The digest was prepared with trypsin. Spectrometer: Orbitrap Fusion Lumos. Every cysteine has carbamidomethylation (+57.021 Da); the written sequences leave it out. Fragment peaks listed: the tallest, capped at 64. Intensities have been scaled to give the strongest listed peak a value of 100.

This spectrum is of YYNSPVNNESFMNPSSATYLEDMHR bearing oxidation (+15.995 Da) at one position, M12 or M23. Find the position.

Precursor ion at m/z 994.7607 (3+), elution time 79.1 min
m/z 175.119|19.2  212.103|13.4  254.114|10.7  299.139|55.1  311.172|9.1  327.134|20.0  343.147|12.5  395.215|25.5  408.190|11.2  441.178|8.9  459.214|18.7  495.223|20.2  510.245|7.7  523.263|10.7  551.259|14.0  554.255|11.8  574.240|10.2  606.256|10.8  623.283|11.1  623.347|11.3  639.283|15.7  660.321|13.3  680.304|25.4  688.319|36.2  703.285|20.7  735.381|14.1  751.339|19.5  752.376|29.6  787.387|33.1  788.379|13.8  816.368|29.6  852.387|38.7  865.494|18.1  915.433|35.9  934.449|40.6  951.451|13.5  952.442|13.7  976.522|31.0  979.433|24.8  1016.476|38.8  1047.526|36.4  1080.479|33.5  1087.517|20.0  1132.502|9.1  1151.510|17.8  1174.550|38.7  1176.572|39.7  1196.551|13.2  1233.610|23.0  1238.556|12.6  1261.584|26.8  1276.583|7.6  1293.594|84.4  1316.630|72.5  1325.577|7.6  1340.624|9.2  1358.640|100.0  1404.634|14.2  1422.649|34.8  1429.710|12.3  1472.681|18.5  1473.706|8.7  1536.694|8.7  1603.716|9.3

Supporting ion data: y6 at 816.368, y7 at 979.433 and y8 at 1080.479. Fit: M23, not M12. The position is M23, as in YYNSPVNNESFMNPSSATYLEDM(+15.99)HR.

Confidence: highly likely
Identified fragments:
175.119: y1
299.139: a2
311.172: internal PVN
327.134: b2
395.215: y3-64
441.178: b3
459.214: y3
510.245: y4-64
554.255: internal PVNNE
574.240: y4
639.283: y5-64
703.285: y5
816.368: y6
915.433: y7-64
979.433: y7
1016.476: y8-64
1080.479: y8
1087.517: y9-64
1151.510: y9
1174.550: y10-64
1238.556: y10
1261.584: y11-64
1325.577: y11
1358.640: y12-64
1404.634: y12-18
1472.681: y13-64
1603.716: y14-64